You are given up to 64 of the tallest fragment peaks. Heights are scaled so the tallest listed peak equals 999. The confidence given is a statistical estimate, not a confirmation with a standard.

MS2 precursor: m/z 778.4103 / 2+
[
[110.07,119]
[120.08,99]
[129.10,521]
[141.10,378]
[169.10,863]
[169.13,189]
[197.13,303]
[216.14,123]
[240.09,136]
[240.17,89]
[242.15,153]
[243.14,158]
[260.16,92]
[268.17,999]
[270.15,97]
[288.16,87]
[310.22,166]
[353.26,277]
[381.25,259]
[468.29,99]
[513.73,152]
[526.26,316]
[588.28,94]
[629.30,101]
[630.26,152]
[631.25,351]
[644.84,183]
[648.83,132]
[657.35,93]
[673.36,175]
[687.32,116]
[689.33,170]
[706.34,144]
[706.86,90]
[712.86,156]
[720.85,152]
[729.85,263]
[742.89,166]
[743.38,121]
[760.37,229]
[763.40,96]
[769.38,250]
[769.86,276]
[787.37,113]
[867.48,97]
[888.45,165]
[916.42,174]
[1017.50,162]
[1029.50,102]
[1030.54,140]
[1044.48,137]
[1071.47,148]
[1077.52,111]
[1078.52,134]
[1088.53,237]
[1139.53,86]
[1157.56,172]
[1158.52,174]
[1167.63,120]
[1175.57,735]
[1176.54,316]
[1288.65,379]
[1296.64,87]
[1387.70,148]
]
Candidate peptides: {"APVISAEKAYHEQL": "99%"}
PTMs: none
Formula: C70H110N18O22
Monoisotopic mass: 1554.8042 Da
Backbone bonds with an ion: 13 of 13
Residues the ladder does not order: none
Marked peaks: 110.07 imm H, 141.10 a2, 169.10 b2, 169.13 int. PV-CO, 197.13 int. PV, 240.17 a3, 242.15 y2-H2O, 243.14 y2-NH3, 260.16 y2, 268.17 b3, 353.26 a4, 381.25 b4, 468.29 b5, 526.26 y4, 588.28 y10++, 644.84 y11++, 648.83 b12++, 689.33 y5, 712.86 b13++, 742.89 y13++, 760.37 y6, 867.48 b9, 888.45 y7, 1017.50 y8, 1030.54 b10, 1088.53 y9, 1157.56 y10-H2O, 1158.52 y10-NH3, 1167.63 b11, 1175.57 y10, 1288.65 y11, 1296.64 b12, 1387.70 y12

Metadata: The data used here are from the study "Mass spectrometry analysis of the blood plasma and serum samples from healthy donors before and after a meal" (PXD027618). The sample was taken from Homo sapiens. Note that the peptides were measured with no protease digestion. What were the spectra measured on? Q Exactive HF.